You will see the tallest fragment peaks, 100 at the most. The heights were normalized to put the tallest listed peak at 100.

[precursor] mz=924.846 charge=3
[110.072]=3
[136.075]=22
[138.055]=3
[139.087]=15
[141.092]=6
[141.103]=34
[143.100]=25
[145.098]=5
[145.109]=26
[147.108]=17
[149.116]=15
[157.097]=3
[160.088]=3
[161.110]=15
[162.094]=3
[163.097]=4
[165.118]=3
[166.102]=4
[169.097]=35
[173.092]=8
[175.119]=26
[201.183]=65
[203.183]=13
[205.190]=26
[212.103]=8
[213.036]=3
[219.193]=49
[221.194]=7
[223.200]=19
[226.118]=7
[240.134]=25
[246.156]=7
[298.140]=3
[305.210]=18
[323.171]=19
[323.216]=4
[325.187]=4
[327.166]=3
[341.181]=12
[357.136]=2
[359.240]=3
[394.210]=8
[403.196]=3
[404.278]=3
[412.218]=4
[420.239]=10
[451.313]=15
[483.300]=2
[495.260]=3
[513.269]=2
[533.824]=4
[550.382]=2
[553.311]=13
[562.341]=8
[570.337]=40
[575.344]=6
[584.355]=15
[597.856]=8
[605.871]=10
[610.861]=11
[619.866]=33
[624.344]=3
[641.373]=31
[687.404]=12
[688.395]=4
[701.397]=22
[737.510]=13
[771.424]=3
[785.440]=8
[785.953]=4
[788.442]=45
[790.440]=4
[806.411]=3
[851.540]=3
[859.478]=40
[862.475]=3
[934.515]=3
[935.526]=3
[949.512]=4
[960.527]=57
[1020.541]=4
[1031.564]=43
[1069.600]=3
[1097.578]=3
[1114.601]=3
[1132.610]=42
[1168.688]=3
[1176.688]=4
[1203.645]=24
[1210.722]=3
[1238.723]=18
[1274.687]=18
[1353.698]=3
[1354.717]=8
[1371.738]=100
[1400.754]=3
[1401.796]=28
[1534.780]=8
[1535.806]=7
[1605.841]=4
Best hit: (itraq8)-K(itraq8)NNTTAYPAATATAFAPNIAR
Conf.: secure, 99%
Bonds covered: 18 of 20
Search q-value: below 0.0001
Observed mass: 2771.516 Da
Fragment annotation: 175.119 y1 | 246.156 y2 | 359.240 y3 | 570.337 y5 | 641.373 y6 | 788.442 y7 | 859.478 y8 | 960.527 y9 | 1031.564 y10 | 1132.610 y11 | 1203.645 y12 | 1274.687 y13 | 1371.738 y14 | 1605.841 y16 | 737.510 b1 | 483.300 b3(2+) | 533.824 b4(2+) | 584.355 b5(2+) | 1238.723 b6 | 619.866 b6(2+) | 1401.796 b7 | 701.397 b7(2+) | 785.440 b9(2+) | 553.311 y5-NH3 | 624.344 y6-NH3 | 771.424 y7-NH3 | 1114.601 y11-H2O | 1354.717 y14-NH3 | 575.344 b5-H2O(2+) | 610.861 b6-H2O(2+) | 862.475 b11-H2O(2+) | 141.103 internal PA-CO | 145.098 internal TA-CO | 169.097 internal PA | 173.092 internal TA | 212.103 internal PN | 240.134 internal PAA | 325.187 internal PNI | 341.181 internal PAAT | 403.196 internal AYPA | 412.218 internal PAATA | 513.269 internal PAATAT | 136.075 immonium Y | 305.210 intact tag

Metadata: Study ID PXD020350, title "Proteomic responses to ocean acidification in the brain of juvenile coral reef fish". Species of origin: Acanthochromis polyacanthus. Experimental condition: material: whole brain; time: juvenile, 5 weeks old; extract: protein, tryptic peptides, SCX fractionated; mixed channels: control and elevated CO2 (short-term, long-term, inter-generational) for sensitive and tolerant parental phenotypes. Cleavage enzyme: trypsin. The measurements were made on Q Exactive HF.